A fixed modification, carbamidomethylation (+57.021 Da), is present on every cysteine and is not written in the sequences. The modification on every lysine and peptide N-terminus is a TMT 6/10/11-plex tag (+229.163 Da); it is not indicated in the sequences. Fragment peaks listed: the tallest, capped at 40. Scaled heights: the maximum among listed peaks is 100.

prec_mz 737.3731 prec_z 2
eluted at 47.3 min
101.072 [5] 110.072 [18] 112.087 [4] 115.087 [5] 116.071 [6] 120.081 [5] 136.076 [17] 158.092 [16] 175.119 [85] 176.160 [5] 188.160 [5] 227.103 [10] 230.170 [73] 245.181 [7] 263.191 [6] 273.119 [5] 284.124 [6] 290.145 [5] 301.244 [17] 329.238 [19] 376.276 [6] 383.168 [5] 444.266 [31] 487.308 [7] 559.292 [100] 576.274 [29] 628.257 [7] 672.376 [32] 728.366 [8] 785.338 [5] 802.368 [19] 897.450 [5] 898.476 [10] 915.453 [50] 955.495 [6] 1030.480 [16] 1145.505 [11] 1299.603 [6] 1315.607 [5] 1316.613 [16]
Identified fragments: y1 +R at 175.12 | y2 +D at 290.15 | y5 +GTQ at 576.27 | y7 +PE at 802.37 | y8 +L at 915.45 | y9 +D at 1030.48 | y10 +D at 1145.51 | b1 +V at 329.24 | b2 +D at 444.27 | b3 +D at 559.29 | b4 +L at 672.38 | b6 +PE at 898.48 | b7 +G at 955.50 | y1-NH3 at 158.09 | y2-NH3 at 273.12 | y7-NH3 at 785.34 | y8-H2O at 897.45 | a1 at 301.24 | p-H2O 2+ at 728.37 | PE internal at 227.10 | PEG internal at 284.12 | PEGTQD internal at 628.26 | imm. Q at 101.07 | imm. R-NH3 at 112.09 | whole tag at 230.17
Putative IDs:
#1 VDDLPEGTQDR	firm
Mods: only the fixed ones; Formula: C58[13C]4H101N16[15N]O24; Theoretical neutral mass: 1472.7310 Da; Precursor mass error: +0.4 ppm; Intensity explained: 83%; Bonds covered: 8 of 10; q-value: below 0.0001; From protein: Sister chromatid cohesion protein DCC1 (DSCC1, Q14AI0); Protein's organism: Mus musculus; Observed mass: 1472.732 Da; Residues the ladder does not order: P5-E6, T8-Q9

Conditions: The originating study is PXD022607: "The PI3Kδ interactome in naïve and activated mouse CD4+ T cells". Sample from Mus musculus. Sample conditions: material: CD4+ T cell blasts; extract: streptavidin affinity purification; mixed: p110δ-AviTag vs control pull-down, unstimulated vs TCR-stimulated. Protease used: trypsin. Spectra were recorded on Q Exactive Plus using HCD fragmentation.